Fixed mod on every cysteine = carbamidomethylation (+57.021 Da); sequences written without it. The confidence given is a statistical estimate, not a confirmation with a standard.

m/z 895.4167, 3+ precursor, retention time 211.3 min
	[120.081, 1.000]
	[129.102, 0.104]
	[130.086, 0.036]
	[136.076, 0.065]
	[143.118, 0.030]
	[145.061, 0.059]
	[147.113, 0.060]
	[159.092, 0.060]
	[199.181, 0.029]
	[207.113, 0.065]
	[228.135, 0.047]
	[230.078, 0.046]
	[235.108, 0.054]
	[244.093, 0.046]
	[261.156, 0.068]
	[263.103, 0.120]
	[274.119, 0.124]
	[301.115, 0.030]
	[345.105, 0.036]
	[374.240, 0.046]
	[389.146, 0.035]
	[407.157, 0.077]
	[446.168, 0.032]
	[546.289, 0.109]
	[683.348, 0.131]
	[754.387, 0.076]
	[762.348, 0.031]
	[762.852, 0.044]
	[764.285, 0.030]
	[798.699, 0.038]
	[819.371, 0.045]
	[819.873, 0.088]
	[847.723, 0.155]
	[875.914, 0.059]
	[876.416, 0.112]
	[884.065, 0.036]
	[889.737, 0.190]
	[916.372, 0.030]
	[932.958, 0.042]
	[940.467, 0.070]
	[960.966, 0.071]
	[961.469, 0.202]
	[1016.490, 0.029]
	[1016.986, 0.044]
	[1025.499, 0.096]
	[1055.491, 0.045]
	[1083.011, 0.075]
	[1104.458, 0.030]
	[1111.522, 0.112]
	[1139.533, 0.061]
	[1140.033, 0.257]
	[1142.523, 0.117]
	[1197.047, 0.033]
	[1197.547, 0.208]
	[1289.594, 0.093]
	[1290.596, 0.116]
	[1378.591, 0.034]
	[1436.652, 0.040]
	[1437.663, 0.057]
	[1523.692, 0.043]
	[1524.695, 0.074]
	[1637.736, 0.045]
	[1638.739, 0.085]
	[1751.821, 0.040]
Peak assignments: y1 at 147.113, y2 at 261.156, y3 at 374.240, y5 at 546.289, y6 at 683.348, y7 at 754.387, y8 at 940.467, y9 at 1055.491, y10 at 1142.523, y11 at 1289.594, y12 at 1436.652, y13 at 1523.692, y13++ at 762.348, y14 at 1637.736, y14++ at 819.371, y15++ at 875.914, y17++ at 960.966, y21++ at 1139.533, y22++ at 1197.047, b2 at 145.061, b4 at 407.157, b8 at 764.285, y1-H2O at 129.102, y1-NH3 at 130.086, y18-NH3++ at 1016.490, b3-H2O at 274.119, b4-H2O at 389.146, b5-H2O at 446.168, b10-H2O at 916.372, b14-NH3 at 1378.591, prec-NH3+++ at 889.737, int. SF-CO at 207.113, int. LN at 228.135, int. DGG at 230.078, int. SF at 235.108, int. DQ at 244.093, int. FD at 263.103, int. GDQ at 301.115, int. DGGD at 345.105, Imm-F at 120.081, Imm-W at 159.092, y13++ isotope at 762.852, y15++ isotope at 876.416, y18-NH3++ isotope at 1016.986, y11 isotope at 1290.596, y12 isotope at 1437.663, y13 isotope at 1524.695, y14 isotope at 1638.739
Interpretation: GSFDGGDQGLLNSFFSDWAHGDINK, very high
Modified residues: none
Formula: C119H166N32O40
Monoisotopic mass: 2683.1939 Da
Precursor error: +12.8 ppm

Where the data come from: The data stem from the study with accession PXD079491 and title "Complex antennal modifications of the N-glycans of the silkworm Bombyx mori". The sample under study is from Bombyx mori. The study characterises the N-glycome and N-glycoproteome of the silkworm Bombyx mori larvae and pupae, including virus-susceptible and virus-resistant strains, and finds glucuronylated and phosphorylcholine-modified glycans. The deposited run is a HILIC-enriched tryptic glycopeptide sample used to identify which proteins carry these glycans. The sample: extract: HILIC glycopeptide enrichment, trypsin in-solution digest. Digested with trypsin. The instrument in this experiment was Q Exactive HF; ions were fragmented by HCD.